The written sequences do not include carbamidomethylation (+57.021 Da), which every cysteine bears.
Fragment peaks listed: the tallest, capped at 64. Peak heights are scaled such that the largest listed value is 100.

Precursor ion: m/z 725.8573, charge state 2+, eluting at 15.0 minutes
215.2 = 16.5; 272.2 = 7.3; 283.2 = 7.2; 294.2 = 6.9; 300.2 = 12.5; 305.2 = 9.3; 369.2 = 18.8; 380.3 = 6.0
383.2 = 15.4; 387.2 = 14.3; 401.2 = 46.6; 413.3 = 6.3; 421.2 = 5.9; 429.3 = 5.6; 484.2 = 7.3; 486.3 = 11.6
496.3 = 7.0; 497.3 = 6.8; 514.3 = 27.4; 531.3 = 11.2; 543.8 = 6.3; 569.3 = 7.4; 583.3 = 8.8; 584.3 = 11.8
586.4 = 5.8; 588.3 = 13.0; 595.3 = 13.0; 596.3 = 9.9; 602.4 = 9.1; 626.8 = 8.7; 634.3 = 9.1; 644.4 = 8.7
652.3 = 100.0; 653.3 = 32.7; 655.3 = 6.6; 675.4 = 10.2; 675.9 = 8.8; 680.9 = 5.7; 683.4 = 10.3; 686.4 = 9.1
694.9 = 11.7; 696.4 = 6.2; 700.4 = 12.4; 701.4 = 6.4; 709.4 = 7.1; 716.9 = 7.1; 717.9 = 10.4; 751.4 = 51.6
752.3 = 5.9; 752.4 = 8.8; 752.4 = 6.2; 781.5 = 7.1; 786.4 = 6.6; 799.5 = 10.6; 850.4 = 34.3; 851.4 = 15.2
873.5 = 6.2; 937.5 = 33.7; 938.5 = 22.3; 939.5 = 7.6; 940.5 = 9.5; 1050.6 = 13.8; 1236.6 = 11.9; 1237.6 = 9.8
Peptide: TIGELSVVGGEDM[+15.9949]K, probability 99%
Calculated monoisotopic mass: 1449.7021 Da | Intensity explained: 65% | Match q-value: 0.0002 | Taxon: Saccharomyces cerevisiae | Observed mass: 1449.700 Da
Peak assignments: y(6) (652.3); y(7) (751.4); b(4) (401.2); y(8) (850.4); y(9) (937.5); y(6) isotope (653.3); b(5) (514.3); y(9) isotope (938.5); b(2) (215.2); b(4)-H2O (383.2); y(8) isotope (851.4); y(10) (1050.6); y(5) (595.3); b(7) (700.4); y(12) (1236.6); b(6)-NH3 (584.3); a(5) (486.3); b(8) (799.5); y(13)²⁺ (675.4); y(12) isotope (1237.6); y(6)-H2O (634.3); b(6)-H2O (583.3); b(3) (272.2); p-H2O²⁺ (716.9); b(8)-H2O (781.5); b(5)-H2O (496.3); y(2) (294.2); b(7) isotope (701.4); y(7) isotope (752.3)

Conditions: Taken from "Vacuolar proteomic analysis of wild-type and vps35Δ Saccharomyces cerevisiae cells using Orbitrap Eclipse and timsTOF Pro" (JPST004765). Source organism: Saccharomyces cerevisiae. Experimental condition: strain: BY4741; material: isolated vacuoles; genotype: wild type; time: stationary phase. The peptides come from proteins digested with trypsin. Low-resolution MS/MS; allow 0.5 m/z on fragment masses.